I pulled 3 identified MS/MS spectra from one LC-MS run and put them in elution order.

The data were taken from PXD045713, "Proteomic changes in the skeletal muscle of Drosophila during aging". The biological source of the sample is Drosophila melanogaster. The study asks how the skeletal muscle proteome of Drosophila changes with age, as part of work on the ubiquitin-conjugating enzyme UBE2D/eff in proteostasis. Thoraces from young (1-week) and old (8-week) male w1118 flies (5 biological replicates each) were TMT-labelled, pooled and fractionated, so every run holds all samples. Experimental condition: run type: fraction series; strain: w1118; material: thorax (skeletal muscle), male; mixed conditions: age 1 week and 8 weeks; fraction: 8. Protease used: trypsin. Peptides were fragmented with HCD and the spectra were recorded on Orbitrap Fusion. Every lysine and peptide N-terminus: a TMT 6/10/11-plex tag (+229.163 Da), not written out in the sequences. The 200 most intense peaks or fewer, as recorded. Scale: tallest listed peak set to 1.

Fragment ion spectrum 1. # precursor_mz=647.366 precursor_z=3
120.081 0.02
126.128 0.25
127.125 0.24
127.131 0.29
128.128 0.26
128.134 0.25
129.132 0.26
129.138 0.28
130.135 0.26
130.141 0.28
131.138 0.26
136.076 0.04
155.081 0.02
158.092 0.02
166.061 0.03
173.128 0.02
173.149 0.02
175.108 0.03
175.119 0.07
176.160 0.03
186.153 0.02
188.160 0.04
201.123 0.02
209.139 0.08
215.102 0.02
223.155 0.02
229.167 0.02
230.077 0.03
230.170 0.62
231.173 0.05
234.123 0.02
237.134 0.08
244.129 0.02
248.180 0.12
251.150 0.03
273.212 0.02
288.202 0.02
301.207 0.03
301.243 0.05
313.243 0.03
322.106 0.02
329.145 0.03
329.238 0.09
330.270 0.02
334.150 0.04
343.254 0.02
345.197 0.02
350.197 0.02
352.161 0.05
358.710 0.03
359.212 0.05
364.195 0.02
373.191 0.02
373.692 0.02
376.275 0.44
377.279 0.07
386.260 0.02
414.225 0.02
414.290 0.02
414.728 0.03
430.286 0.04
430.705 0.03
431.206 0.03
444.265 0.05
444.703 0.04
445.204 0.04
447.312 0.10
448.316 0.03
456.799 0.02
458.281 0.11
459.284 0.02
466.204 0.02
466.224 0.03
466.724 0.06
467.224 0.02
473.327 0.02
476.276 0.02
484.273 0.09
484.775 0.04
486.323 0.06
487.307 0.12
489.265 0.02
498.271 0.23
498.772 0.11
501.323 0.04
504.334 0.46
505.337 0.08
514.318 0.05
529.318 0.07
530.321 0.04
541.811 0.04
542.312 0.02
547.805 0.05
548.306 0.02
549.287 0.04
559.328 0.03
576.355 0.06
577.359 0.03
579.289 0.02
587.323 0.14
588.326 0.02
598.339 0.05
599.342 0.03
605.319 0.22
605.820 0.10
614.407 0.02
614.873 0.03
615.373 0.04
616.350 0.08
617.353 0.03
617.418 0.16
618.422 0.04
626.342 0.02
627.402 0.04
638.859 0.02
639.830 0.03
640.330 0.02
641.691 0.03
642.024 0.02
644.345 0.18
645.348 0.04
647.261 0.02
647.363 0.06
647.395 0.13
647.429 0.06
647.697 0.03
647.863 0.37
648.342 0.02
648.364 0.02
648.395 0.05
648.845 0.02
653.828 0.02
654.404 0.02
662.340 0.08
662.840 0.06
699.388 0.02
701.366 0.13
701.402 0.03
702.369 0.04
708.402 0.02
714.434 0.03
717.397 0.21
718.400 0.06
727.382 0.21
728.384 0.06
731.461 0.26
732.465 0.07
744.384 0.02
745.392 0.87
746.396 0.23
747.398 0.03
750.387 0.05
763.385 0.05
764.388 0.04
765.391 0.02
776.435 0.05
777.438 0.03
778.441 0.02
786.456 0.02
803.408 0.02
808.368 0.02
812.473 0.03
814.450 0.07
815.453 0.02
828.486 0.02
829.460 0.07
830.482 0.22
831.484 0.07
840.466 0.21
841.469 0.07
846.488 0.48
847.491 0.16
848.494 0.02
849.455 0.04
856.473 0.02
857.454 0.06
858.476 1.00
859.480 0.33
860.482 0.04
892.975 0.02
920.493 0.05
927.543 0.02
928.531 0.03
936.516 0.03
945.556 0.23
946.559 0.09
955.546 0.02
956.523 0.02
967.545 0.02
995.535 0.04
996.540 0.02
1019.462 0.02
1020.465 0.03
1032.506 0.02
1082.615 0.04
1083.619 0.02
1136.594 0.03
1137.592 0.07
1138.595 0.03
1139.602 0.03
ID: VEEGTLHVDNIQK
Match confidence: secure, 99%
Could also be: none found
Mods: only the fixed ones
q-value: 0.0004
Assignments: reporter ion (126.128); reporter ion (127.125); reporter ion (127.131); reporter ion (128.128); reporter ion (128.134); reporter ion (129.132); reporter ion (129.138); reporter ion (130.135); reporter ion (130.141); reporter ion (131.138); int HV-CO (209.139); int VD (215.102); int LH-CO (223.155); int DN (230.077); whole tag (230.170); whole tag isotope (231.173); int HV (237.134); int LH (251.150); a1 (301.243); int VDN (329.145); b1 (329.238); int HVD (352.161); y1 (376.275); y1 isotope (377.279); a2 (430.286); b2 (458.281); b2 isotope (459.284); int HVDN (466.204); y2-H2O (486.323); y2-NH3 (487.307); b7-H2O++ (489.265); b7++ (498.271); b7++ isotope (498.772); y2 (504.334); y2 isotope (505.337); y7++ (541.811); y7++ isotope (542.312); b8++ (547.805); b8++ isotope (548.306); a3 (559.328); b3 (587.323); b3 isotope (588.326); b9++ (605.319); b9++ isotope (605.820); a4 (616.350); a4 isotope (617.353); y3 (617.418); y3 isotope (618.422); p-NH3+++ (641.691); p-NH3+++ isotope (642.024); b4 (644.345); b4 isotope (645.348); p+++ (647.363); p+++ isotope (647.697); b10-NH3++ (653.828); b10++ (662.340); b10++ isotope (662.840); y4-NH3 (714.434); a5 (717.397); a5 isotope (718.400); b5-H2O (727.382); b5-H2O isotope (728.384); y4 (731.461); y4 isotope (732.465); b5 (745.392); b5 isotope (746.396); b5 2nd isotope (747.398); y5-NH3 (829.460); a6 (830.482); a6 isotope (831.484); b6-H2O (840.466); b6-H2O isotope (841.469); y5 (846.488); y5 isotope (847.491); y5 2nd isotope (848.494); b6 (858.476); b6 isotope (859.480); b6 2nd isotope (860.482); y6-H2O (927.543); y6-NH3 (928.531); y6 (945.556); y6 isotope (946.559); a7 (967.545); b7 (995.535); b7 isotope (996.540); y7 (1082.615); y7 isotope (1083.619)
Likely also present: EVEYVALSR, 2+, precursor 647.86. Ions: y1 (175.119); y6 (708.402); b4 (750.387); b5 (849.455); b6 (920.493); y8 (936.516)

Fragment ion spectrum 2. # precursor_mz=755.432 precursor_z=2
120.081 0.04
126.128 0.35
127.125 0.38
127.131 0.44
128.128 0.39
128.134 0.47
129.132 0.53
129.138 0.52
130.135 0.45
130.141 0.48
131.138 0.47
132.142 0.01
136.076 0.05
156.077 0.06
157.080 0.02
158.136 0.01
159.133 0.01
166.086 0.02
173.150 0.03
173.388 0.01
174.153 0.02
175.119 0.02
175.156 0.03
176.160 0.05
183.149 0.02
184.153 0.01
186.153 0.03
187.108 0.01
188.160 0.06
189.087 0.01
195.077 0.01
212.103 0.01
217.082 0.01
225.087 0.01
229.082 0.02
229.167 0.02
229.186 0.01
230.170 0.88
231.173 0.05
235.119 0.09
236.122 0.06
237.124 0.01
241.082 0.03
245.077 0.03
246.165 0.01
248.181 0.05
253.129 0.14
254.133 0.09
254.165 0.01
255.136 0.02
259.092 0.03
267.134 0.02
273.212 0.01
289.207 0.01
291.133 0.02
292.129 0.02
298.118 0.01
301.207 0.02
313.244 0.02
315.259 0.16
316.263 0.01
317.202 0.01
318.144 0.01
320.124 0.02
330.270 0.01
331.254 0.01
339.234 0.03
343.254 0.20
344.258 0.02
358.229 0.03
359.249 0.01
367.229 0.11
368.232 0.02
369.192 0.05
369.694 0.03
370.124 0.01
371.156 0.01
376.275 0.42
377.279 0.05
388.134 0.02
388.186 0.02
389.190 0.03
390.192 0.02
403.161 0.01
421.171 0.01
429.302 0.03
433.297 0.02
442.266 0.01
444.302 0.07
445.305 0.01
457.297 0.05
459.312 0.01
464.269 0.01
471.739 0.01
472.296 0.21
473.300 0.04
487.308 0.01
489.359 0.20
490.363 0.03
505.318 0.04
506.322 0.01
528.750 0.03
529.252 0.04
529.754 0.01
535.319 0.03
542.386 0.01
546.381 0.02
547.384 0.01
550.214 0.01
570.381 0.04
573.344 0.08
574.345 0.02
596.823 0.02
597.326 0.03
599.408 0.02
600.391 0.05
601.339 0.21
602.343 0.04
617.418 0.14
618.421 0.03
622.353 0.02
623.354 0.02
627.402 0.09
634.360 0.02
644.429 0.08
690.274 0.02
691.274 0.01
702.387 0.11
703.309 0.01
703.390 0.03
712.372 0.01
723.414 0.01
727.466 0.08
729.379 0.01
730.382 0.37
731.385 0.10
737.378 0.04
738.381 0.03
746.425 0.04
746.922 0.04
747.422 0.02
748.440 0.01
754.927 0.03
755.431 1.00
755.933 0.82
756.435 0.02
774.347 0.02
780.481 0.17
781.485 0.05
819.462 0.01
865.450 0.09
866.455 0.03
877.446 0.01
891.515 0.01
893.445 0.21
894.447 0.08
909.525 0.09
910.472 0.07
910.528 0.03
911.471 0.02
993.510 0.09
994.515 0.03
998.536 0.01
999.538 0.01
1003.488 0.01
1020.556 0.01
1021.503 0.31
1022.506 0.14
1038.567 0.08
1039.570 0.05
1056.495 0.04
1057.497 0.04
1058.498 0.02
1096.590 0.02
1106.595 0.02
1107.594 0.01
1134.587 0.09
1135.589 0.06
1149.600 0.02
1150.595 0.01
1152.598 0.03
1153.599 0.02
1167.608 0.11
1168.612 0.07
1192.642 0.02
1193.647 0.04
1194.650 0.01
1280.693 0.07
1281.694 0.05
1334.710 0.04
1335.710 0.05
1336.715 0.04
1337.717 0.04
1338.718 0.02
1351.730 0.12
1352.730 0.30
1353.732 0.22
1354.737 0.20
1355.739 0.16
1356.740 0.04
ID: LEEEYQLK
Match confidence: secure, 99%
Could also be: none found
Mods: only the fixed ones
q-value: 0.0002
Source protein: GM08665p (l(2)k14505, Q8T3M6)
Residues: 230-237
Species: Drosophila melanogaster
Assignments: reporter ion (126.128); reporter ion (127.125); reporter ion (127.131); reporter ion (128.128); reporter ion (128.134); reporter ion (129.132); reporter ion (129.138); reporter ion (130.135); reporter ion (130.141); reporter ion (131.138); reporter ion isotope (132.142); immonium Y (136.076); whole tag (230.170); whole tag isotope (231.173); int EE-H2O (241.082); int EE (259.092); int YQ (292.129); a1 (315.259); a1 isotope (316.263); b1 (343.254); b1 isotope (344.258); y1-NH3 (359.249); int EEE-H2O (370.124); y1 (376.275); y1 isotope (377.279); int EEE (388.134); int EYQ-H2O (403.161); int EYQ (421.171); a2 (444.302); a2 isotope (445.305); b2 (472.296); b2 isotope (473.300); y2 (489.359); y2 isotope (490.363); int EEYQ (550.214); a3 (573.344); a3 isotope (574.345); y3-H2O (599.408); y3-NH3 (600.391); b3 (601.339); b3 isotope (602.343); y3 (617.418); y3 isotope (618.421); a4 (702.387); a4 isotope (703.390); b4-H2O (712.372); b4 (730.382); b4 isotope (731.385); p-H2O++ (746.425); p-NH3++ (746.922); p-NH3++ isotope (747.422); p++ (755.431); p++ isotope (755.933); p++ 2nd isotope (756.435); y4 (780.481); y4 isotope (781.485); a5 (865.450); a5 isotope (866.455); y5-H2O (891.515); b5 (893.445); b5 isotope (894.447); y5 (909.525); y5 isotope (910.528); a6 (993.510); a6 isotope (994.515); b6-H2O (1003.488); y6-H2O (1020.556); b6 (1021.503); b6 isotope (1022.506); y6 (1038.567); y6 isotope (1039.570); a7 (1106.595); a7 isotope (1107.594); b7 (1134.587); b7 isotope (1135.589); y7-H2O (1149.600); y7-H2O isotope (1150.595); y7 (1167.608); y7 isotope (1168.612)

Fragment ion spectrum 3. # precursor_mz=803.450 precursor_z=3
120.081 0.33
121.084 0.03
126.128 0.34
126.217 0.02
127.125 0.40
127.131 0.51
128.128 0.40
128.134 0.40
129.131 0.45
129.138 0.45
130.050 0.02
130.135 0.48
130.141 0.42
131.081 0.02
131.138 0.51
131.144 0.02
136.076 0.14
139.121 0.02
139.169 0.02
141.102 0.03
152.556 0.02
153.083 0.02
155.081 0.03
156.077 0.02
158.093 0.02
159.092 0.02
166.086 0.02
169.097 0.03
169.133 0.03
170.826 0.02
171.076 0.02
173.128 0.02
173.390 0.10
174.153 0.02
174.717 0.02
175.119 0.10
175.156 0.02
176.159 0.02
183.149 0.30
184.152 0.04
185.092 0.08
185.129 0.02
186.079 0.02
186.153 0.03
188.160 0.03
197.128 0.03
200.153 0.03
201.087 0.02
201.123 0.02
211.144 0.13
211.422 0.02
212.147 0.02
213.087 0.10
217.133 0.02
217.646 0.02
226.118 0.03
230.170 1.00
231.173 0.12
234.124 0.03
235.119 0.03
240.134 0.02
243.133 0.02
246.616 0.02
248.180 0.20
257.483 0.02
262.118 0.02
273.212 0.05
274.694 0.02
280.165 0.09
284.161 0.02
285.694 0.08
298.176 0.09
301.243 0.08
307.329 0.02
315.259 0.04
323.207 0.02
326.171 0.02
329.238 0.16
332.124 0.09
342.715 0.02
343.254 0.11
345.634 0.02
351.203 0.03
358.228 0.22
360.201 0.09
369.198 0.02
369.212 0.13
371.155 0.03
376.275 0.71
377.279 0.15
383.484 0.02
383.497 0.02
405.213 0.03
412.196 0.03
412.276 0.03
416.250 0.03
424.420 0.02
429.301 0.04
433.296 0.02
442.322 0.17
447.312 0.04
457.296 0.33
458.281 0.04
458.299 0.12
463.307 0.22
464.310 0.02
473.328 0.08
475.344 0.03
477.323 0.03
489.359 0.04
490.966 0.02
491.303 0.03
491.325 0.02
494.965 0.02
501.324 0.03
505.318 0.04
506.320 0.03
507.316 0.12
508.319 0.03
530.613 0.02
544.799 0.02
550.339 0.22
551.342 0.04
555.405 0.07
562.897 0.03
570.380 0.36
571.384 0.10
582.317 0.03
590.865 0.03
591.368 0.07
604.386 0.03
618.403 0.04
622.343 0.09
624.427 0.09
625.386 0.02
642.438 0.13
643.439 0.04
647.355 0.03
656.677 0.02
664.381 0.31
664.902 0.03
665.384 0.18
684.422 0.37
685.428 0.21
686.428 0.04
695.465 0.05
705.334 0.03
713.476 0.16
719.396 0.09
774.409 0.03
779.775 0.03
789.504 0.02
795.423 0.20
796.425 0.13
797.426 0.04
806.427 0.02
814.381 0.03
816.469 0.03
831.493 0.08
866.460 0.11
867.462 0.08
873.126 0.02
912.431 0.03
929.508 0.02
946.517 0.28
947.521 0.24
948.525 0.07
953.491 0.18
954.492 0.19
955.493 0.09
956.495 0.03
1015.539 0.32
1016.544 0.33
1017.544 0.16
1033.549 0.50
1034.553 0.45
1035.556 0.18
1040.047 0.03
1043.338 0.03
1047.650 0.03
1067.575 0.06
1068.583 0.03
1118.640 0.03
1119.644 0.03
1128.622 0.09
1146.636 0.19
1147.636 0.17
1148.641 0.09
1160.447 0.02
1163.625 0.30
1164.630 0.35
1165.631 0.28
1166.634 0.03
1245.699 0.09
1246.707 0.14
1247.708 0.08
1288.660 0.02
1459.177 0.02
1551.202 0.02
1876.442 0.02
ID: QVLNFDSIVPISAMNSSK
Match confidence: secure, 99%
Could also be: none found
Mods: only the fixed ones
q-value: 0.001
Assignments: immonium F (120.081); immonium F isotope (121.084); reporter ion (126.128); reporter ion (127.125); reporter ion (127.131); reporter ion (128.128); reporter ion (128.134); reporter ion (129.131); reporter ion (129.138); reporter ion (130.135); reporter ion (130.141); reporter ion (131.138); reporter ion (131.144); int VP-CO (169.133); int SI-CO (173.128); int PI-CO (183.149); int PI-CO isotope (184.152); int VP (197.128); int SI (201.123); int PI (211.144); int PI isotope (212.147); whole tag (230.170); whole tag isotope (231.173); int NF-CO (234.124); int NF (262.118); int PIS-H2O (280.165); int PIS (298.176); b1 (358.228); int PISA (369.212); y1 (376.275); y1 isotope (377.279); a2 (429.301); b2 (457.296); b2 isotope (458.299); y2 (463.307); y2 isotope (464.310); y3 (550.339); y3 isotope (551.342); b3 (570.380); b3 isotope (571.384); y9++ (582.317); y4-NH3 (647.355); y4 (664.381); y4 isotope (665.384); b4 (684.422); b4 isotope (685.428); b4 2nd isotope (686.428); y5 (795.423); y5 isotope (796.425); y5 2nd isotope (797.426); b5 (831.493); y6 (866.460); y6 isotope (867.462); b6 (946.517); b6 isotope (947.521); b6 2nd isotope (948.525); y7 (953.491); y7 isotope (954.492); y7 2nd isotope (955.493); y7 3rd isotope (956.495); b7-H2O (1015.539); b7-H2O isotope (1016.544); b7-H2O 2nd isotope (1017.544); b7 (1033.549); b7 isotope (1034.553); b7 2nd isotope (1035.556); a8 (1118.640); a8 isotope (1119.644); b8-H2O (1128.622); b8 (1146.636); b8 isotope (1147.636); b8 2nd isotope (1148.641); y9 (1163.625); y9 isotope (1164.630); y9 2nd isotope (1165.631); y9 3rd isotope (1166.634); b9 (1245.699); b9 isotope (1246.707); b9 2nd isotope (1247.708)